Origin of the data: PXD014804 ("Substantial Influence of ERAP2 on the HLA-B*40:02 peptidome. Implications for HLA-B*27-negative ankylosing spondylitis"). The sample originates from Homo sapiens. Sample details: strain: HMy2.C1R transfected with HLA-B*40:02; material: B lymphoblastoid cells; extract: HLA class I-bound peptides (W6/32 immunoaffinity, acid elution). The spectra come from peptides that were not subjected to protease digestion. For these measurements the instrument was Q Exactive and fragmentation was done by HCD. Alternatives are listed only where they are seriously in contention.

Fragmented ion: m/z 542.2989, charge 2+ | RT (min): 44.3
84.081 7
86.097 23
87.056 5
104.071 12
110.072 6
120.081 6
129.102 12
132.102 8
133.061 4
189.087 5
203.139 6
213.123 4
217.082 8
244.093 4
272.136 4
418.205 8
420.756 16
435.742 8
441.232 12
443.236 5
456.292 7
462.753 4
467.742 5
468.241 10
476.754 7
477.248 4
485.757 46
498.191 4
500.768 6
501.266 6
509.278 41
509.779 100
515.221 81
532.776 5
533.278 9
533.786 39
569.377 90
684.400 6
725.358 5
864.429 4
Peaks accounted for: 132.102 is y1 +L, 203.139 is y2 +A, 569.377 is y5 +PIR, 684.400 is y6 +D, 420.756 is y7++ +R, 244.093 is b2 +NE, 515.221 is b4 +RD, 725.358 is b6 +PI, 441.232 is b7++ +R, 476.754 is b8++ +A, 498.191 is b4-NH3, 864.429 is b7-NH3, 467.742 is b8-H2O++, 468.241 is b8-NH3++, 87.056 is a1, 533.786 is prec-NH3++, 272.136 is internal RD, 86.097 is immonium L/I
Proposed peptides:
  NERDPIRAL (99%)
Explained intensity: 51%
Protein match: E3 ISG15--protein ligase HERC5 (HERC5, Q9UII4)
Protein positions: 984-992
Taxon: Homo sapiens
Measured neutral mass: 1082.583 Da